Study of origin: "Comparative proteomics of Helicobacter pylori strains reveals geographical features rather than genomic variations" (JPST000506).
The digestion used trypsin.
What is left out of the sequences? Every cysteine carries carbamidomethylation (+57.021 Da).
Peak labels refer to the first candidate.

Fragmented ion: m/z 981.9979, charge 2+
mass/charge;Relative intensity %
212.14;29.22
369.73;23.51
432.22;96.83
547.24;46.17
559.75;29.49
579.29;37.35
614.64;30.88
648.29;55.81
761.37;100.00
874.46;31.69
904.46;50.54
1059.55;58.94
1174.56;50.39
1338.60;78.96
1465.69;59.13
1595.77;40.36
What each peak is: 432.22 (y3 +QER); 547.24 (y4 +D); 648.29 (y5 +T); 761.37 (y6 +L); 874.46 (y7 +L); 1059.55 (y9 +QG); 1174.56 (y10 +D); 1465.69 (y12 +QY); 904.46 (b7)
ID: KIQQQYDQGLLTDQER
Estimated confidence: high
Modified residues: none
Cleavages seen: 8 of 15
Protein match: Bifunctional DNA-directed RNA polymerase subunit beta-beta' (rpoBC, O25806)
Location: 2039-2054
Organism: Helicobacter pylori
Neutral mass: 1961.981 Da
Residues whose order the peaks leave open: K1-Q4, Q5-Y6, Q8-G9, Q14-R16